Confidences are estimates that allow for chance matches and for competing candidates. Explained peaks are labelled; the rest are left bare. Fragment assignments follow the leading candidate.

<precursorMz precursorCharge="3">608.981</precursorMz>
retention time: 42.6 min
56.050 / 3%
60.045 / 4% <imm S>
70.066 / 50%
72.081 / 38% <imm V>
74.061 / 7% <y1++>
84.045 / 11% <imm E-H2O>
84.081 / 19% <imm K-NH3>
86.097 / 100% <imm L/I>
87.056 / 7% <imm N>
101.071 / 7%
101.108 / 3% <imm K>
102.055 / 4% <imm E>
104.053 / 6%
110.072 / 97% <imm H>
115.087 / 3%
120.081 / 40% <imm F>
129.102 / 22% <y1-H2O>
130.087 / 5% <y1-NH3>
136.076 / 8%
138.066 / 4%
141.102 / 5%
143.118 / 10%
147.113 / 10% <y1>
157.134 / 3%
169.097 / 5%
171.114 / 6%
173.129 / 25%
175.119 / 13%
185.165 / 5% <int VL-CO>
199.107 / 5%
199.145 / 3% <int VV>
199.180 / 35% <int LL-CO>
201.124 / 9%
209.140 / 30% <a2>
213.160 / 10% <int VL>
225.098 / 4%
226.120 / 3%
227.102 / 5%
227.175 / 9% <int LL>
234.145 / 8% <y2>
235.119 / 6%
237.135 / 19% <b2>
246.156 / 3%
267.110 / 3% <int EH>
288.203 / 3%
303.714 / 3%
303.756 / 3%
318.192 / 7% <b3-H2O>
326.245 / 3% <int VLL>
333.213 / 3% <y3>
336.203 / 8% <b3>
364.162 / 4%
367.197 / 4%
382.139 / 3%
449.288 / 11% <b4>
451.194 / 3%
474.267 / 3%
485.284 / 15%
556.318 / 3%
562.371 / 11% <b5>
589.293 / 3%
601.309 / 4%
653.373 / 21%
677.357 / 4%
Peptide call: HVVLLFGGNSSEHDVSK (confidence 0.90)
Chemical formula: C80H125N23O26
Calculated mass: 1823.9166 Da
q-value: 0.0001
Protein match: D-alanine--D-alanine ligase (ddl, A0A3F3HAI6)
Location: 5-21
Precursor neutral mass: 1823.921 Da
Order not fixed by the main ion series: H1-V2, F6-D14

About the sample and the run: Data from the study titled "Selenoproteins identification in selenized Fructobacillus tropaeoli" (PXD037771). The sample analysed here came from Fructobacillus tropaeoli. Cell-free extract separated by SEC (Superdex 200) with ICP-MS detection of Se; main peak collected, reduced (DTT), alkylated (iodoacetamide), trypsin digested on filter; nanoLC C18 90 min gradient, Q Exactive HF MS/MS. Conditions of this sample: strain: CRL 2034; material: cell-free extract; medium: MRSf; time: 24 h growth; extract: size-exclusion chromatography selenium peak fraction, trypsin digest. Digestion was done with trypsin. Fragmentation: HCD; instrument: Q Exactive HF.